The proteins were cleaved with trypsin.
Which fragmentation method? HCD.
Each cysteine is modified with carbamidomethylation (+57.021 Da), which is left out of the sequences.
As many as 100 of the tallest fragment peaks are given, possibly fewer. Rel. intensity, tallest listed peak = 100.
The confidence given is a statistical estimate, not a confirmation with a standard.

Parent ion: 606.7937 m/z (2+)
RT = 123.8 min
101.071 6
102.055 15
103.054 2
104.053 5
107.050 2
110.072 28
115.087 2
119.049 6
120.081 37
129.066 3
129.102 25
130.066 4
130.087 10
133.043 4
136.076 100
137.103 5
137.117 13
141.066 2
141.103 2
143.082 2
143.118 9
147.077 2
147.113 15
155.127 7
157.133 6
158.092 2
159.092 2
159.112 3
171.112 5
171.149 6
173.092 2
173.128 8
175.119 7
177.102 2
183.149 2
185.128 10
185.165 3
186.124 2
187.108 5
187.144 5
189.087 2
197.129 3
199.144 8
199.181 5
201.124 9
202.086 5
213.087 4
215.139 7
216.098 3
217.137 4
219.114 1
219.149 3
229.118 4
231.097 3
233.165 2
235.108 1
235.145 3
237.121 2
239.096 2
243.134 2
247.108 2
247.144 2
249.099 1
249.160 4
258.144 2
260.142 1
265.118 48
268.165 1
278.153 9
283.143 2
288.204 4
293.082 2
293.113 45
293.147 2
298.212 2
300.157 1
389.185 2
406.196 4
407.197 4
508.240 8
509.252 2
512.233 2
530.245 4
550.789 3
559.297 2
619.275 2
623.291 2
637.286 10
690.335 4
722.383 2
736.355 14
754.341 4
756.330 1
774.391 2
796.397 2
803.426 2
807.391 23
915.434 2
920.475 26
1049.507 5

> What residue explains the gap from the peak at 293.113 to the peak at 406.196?
The difference is 113.083, which corresponds to leucine or isoleucine (L/I), residue mass 113.084.

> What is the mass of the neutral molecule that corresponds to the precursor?
1211.573 Da; that is (m/z − 1.00728) times 2.

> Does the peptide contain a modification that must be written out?
No, nothing to report.

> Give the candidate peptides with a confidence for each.
YEIAVETEMK (confident, 99%)

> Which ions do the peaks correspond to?
102.06 [imm E] | 104.05 [imm M] | 129.10 [y1-18] | 130.09 [y1-17] | 136.08 [imm Y] | 143.12 [int. AV-28] | 147.11 [y1] | 157.13 [int. IA-28] | 171.11 [int. AV] | 185.13 [int. IA] | 201.12 [int. VE-28] | 213.09 [int. ET-18] | 215.14 [int. EI-28] | 229.12 [int. VE] | 231.10 [int. ET] | 243.13 [int. EI] | 260.14 [y2-18] | 265.12 [a2] | 278.15 [y2] | 293.11 [b2] | 300.16 [int. AVE] | 389.19 [y3-18] | 406.20 [b3] | 407.20 [y3] | 508.24 [y4] | 619.28 [y5-18] | 637.29 [y5] | 736.36 [y6] | 807.39 [y7] | 920.48 [y8]

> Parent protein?
Replication factor C subunit 1 (RFC1, P35251), residues 489 to 498.

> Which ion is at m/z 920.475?
What appears at m/z 920.475 is y8, namely the last 8 residues (IAVETEMK), charge 1+.